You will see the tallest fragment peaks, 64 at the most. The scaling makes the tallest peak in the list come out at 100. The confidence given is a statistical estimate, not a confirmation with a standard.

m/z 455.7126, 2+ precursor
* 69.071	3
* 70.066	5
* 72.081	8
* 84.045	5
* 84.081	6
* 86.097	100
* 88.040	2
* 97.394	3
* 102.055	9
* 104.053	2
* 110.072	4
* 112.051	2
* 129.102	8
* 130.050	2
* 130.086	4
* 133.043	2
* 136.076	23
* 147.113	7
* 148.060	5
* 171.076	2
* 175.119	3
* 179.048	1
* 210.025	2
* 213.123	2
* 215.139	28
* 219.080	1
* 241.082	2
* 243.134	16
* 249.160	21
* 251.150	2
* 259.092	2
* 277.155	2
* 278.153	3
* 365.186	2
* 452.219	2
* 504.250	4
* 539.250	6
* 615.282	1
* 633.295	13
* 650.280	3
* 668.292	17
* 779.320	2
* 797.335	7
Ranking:
1. IEESSSMK - 99%
Mods: none; Chemical formula: C36H63N9O16S; Matched intensity: 68%; Backbone bonds with an ion: 7 of 7; Taxon: Porites lobata; Measured neutral mass: 909.411 Da; Stretches of unproven order: none
Peak annotations: imm(L/I) = 86.097 | a2 = 215.139 | y6 = 668.292 | b2 = 243.134 | imm(E) = 102.055 | y1-H2O = 129.102 | y1 = 147.113 | y7 = 797.335 | y5 = 539.250 | imm(K-NH3) = 84.081 | imm(E-H2O) = 84.045 | y1-NH3 = 130.086 | y2 = 278.153 | y6-H2O = 650.280 | int EE = 259.092 | y7-H2O = 779.320 | int EE-H2O = 241.082 | y3 = 365.186 | imm(M) = 104.053 | y4 = 452.219 | int SM = 219.080

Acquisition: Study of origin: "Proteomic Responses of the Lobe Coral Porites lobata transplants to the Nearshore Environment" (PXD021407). The sample originates from Porites lobata. The protease here was trypsin. Note that the data were acquired on Q Exactive with HCD fragmentation.